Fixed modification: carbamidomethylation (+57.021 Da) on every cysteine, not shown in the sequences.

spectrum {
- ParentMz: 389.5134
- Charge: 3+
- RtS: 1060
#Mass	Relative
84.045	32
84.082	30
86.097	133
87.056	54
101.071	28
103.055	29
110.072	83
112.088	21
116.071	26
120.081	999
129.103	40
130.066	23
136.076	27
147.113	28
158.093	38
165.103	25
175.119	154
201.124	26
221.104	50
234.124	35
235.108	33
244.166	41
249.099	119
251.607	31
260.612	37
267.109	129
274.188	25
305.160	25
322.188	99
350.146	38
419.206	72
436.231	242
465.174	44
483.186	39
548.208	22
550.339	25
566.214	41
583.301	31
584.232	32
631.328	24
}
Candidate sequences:
* EHTDTFNFR	99%
Chemical formula: C51H71N15O17; Monoisotopic mass: 1165.5152 Da; Intensity explained: 74%; Bonds covered: 6 of 8; Taxon: Mus musculus; Order not shown by the fragments: E1-H2, T3-D4
Fragment matches:
- y1, 175.119
- y2, 322.188
- y3, 436.231
- y4, 583.301
- b2, 267.109
- b4, 483.186
- b5, 584.232
- y1-NH3, 158.093
- y2-NH3, 305.160
- y3-NH3, 419.206
- b2-H2O, 249.099
- b3-H2O, 350.146
- b4-H2O, 465.174
- imm(E-H2O), 84.045
- imm(N), 87.056
- imm(H), 110.072
- imm(R-NH3), 112.088
- imm(F), 120.081

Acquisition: Sample origin: Mus musculus. Sample details: strain: GAN-KP gastric cancer cells; material: extracellular vesicles from conditioned medium. Digestion enzyme: trypsin. Acquired on Q Exactive.